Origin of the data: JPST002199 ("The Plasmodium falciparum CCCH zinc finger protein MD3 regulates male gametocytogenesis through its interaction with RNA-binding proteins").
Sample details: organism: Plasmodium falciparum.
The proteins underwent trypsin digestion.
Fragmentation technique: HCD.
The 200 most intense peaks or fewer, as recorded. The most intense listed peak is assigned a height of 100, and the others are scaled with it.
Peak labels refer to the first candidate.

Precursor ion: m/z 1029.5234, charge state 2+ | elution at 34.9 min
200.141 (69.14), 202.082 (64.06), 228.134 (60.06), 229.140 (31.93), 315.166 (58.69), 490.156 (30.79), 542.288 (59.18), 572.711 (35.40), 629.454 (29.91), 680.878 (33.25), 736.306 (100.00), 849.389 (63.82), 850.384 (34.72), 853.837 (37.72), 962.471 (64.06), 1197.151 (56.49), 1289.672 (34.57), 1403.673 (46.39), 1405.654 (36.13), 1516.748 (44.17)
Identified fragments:
736.306	y6
849.389	y7 +L
962.471	y8 +I
1403.673	y12
1516.748	y13 +I
228.134	b2 +NI
315.166	b3 +S
542.288	b5 +NI
200.141	a2
202.082	int. SN
Rank 1: NISNIINNNVILNNC(cam)SNK (fairly high, 90%)
Error: -0.1 ppm; Explained intensity: 64%; Observed mass: 2057.032 Da; Order not fixed by the main ion series: N1-I2, N4-I5, N7-V10, N13-K18